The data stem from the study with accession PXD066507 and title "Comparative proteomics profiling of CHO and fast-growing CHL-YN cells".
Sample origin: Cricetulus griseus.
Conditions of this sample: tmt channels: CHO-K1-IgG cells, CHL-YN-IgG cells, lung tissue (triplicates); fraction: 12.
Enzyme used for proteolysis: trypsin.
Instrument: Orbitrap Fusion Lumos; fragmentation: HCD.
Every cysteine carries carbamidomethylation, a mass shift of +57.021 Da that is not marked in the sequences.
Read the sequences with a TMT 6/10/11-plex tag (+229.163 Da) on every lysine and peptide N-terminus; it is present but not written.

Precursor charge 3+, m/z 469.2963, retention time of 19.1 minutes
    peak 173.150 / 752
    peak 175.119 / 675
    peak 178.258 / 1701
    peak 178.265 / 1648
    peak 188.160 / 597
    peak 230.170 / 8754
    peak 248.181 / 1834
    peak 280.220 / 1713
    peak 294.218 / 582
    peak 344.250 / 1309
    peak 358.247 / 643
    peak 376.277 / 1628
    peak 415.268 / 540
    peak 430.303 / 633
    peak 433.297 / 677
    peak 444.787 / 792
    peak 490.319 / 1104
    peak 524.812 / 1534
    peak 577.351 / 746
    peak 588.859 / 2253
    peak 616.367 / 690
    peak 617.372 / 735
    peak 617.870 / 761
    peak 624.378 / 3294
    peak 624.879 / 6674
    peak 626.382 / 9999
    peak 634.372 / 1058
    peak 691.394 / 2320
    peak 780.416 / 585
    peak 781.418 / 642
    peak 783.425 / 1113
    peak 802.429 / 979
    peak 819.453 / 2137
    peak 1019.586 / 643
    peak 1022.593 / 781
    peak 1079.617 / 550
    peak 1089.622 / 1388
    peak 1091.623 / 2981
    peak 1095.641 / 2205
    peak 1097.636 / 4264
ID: KQGGSGGK
Match confidence: very high, 99%
Molecular formula: C52[13C]12H111N14[15N]3O17; Error: +0.9 ppm; Intensity explained: 30%; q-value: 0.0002; Observed mass: 1404.867 Da
Peaks accounted for: 376.277 = y1 | 433.297 = y2 | 490.319 = y3 | 577.351 = y4 | 634.372 = y5 | 691.394 = y6 | 819.453 = y7 | 294.218 = b1^2+ | 358.247 = b2^2+ | 415.268 = b4^2+ | 616.367 = y5-18 | 802.429 = y7-17 | 230.170 = whole tag